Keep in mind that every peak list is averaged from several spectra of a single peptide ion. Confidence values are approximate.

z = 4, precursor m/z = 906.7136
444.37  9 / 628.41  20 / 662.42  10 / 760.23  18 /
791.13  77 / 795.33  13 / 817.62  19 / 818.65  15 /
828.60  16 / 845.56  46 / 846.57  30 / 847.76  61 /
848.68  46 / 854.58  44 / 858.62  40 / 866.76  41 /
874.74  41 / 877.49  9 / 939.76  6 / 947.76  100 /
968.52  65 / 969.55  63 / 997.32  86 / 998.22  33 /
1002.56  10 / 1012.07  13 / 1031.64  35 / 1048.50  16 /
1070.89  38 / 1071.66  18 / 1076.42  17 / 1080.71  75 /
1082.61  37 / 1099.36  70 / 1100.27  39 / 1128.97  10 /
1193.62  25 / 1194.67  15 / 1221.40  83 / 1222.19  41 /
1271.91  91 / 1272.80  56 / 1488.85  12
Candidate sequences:
1. RTELQLIDITEDGFVSLLYDNGDTKDDLSLPK | 90%
Modified residues: none
Intensity explained: 41%
Backbone bonds with an ion: 10 of 31
Order not shown by the fragments: R1-Q5, D8-I9, E11-D12, S16-L18, Y19-L28, S29-K32
Matched peaks:
- y4, 444.37
- y14++, 791.13
- y17++, 947.76
- y18++, 997.32
- y19++, 1070.89
- y20++, 1099.36
- y22++, 1221.40
- y23++, 1271.91
- b5, 628.41
- b7, 854.58
- b9, 1082.61

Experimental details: Sample species: Plasmodium falciparum. The method of fragmentation was CID. Fragment tolerance: 0.5 m/z.